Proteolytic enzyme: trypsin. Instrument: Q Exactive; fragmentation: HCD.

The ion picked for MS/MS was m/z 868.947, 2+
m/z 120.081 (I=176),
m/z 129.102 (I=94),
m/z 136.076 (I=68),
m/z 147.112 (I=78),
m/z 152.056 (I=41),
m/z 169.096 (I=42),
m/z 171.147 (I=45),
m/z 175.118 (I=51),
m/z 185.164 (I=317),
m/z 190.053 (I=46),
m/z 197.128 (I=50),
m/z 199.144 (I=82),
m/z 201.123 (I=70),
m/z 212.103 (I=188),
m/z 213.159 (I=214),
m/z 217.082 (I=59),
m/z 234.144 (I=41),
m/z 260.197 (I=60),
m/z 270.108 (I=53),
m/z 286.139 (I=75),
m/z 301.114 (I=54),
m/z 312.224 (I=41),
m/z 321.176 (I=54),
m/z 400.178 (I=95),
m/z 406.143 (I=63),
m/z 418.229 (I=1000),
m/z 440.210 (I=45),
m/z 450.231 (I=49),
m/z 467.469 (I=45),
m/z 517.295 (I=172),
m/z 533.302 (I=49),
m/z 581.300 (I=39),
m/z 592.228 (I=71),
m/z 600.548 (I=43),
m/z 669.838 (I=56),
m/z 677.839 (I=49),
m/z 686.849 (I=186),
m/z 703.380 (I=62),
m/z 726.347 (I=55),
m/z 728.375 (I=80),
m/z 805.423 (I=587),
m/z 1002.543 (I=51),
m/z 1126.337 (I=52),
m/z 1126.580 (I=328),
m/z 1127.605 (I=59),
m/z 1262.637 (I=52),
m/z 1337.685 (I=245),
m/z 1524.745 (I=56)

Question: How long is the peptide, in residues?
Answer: Residue count: 16.

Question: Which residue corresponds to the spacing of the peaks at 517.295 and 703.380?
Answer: Delta = 186.085; match: tryptophan (W) (residue mass 186.079).

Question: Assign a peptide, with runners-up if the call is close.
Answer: VLFDTGSSNLWVPSSK
Conf.: 0.99

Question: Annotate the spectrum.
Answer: y4 at 418.229; a2 at 185.164; b2 at 213.159; F immonium at 120.081; y5 at 517.295; y1-H2O at 129.102; y1 at 147.112; y6 at 703.380; internal-DT at 217.082; y14 at 1524.745; y3 at 321.176; y12 at 1262.637; internal-VP at 197.128; y2 at 234.144; y11 2+ at 581.300

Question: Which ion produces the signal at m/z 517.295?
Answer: The peak at m/z 517.295 comes from y5, that is, the last 5 residues (VPSSK), charge 1+.